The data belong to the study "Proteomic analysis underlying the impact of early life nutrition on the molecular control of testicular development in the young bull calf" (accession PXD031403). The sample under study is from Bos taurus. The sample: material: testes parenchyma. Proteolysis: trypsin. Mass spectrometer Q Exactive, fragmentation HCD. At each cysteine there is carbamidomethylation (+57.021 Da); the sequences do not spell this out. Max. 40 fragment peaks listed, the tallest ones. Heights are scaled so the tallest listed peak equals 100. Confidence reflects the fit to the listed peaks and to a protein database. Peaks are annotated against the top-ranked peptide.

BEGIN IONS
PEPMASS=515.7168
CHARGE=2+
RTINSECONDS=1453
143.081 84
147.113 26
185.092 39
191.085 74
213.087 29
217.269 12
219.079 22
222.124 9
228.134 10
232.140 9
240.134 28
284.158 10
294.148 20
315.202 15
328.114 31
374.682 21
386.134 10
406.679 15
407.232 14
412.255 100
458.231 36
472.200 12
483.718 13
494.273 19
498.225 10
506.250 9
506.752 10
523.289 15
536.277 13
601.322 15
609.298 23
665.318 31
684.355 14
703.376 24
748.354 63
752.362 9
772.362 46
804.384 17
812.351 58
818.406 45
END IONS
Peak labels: 147.113 y1; 191.085 a2; 219.079 b2; 294.148 y2; 374.682 y6-CH4SO²⁺; 406.679 y6²⁺; 407.232 y3; 472.200 y7²⁺; 483.718 precursor-CH4SO²⁺; 536.277 y4; 601.322 y5-CH4SO; 665.318 y5; 748.354 y6-CH4SO; 812.351 y6
Sequences that fit:
1. SMM[Oxidation]EEIM[Oxidation]K	confident
Monoisotopic mass: 1029.4181 Da; Mass error: +0.9 ppm; Intensity explained: 38%; Bond coverage: 7 of 7; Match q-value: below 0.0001; From protein: Fibrinogen gamma-B chain (FGG, P12799); Position in protein: 112-119; Precursor neutral mass: 1029.419 Da; Order taken from the database: none